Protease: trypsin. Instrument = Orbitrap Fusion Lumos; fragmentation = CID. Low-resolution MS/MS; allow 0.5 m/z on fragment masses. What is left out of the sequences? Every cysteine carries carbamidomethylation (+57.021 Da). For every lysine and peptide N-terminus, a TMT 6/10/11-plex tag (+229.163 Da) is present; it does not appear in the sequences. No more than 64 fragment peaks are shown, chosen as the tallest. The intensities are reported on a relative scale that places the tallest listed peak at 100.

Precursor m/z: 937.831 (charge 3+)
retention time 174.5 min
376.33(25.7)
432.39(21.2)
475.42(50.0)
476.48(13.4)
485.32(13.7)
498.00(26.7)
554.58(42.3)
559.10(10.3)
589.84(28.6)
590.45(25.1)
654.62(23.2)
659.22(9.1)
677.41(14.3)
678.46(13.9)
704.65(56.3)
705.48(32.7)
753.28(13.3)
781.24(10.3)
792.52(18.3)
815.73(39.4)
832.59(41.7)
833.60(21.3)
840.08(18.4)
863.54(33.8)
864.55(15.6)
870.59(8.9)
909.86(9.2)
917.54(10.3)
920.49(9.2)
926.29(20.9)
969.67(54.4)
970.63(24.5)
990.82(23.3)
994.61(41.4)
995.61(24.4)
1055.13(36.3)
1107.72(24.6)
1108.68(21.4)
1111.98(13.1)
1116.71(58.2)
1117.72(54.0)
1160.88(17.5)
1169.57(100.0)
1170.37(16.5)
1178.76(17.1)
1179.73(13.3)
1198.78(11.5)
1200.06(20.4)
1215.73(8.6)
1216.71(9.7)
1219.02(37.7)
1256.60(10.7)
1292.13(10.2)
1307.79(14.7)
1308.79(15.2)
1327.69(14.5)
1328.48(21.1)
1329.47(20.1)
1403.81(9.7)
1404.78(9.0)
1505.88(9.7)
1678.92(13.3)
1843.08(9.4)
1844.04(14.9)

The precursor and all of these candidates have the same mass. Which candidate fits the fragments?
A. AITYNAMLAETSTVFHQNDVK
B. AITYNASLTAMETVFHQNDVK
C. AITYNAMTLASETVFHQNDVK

A fits best. Matched b and y fragment ions: 27 for A, 20 for B and 22 for C.

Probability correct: 99%
Peaks accounted for: 376.33 -> y_1, 475.42 -> y_2, 590.45 -> y_3, 704.65 -> y_4, 832.59 -> y_5, 969.67 -> y_6, 485.32 -> y_6^2, 1116.71 -> y_7, 559.10 -> y_7^2, 1215.73 -> y_8, 659.22 -> y_9^2, 1403.81 -> y_10, 753.28 -> y_11^2, 909.86 -> y_14^2, 1200.06 -> y_19^2, 1256.60 -> y_20^2, 792.52 -> b_5, 863.54 -> b_6, 432.39 -> b_6^2, 994.61 -> b_7, 498.00 -> b_7^2, 1107.72 -> b_8, 554.58 -> b_8^2, 1178.76 -> b_9, 1307.79 -> b_10, 654.62 -> b_10^2, 1843.08 -> b_15, 990.82 -> b_16^2, 1111.98 -> b_18^2, 1219.02 -> b_20^2, 1198.78 -> y_8-NH3, 1678.92 -> b_14-NH3, 476.48 -> y_2 M+1, 705.48 -> y_4 M+1, 833.60 -> y_5 M+1, 864.55 -> b_6 M+1, 970.63 -> y_6 M+1, 995.61 -> b_7 M+1, 1108.68 -> b_8 M+1, 1179.73 -> b_9 M+1, 1404.78 -> y_10 M+1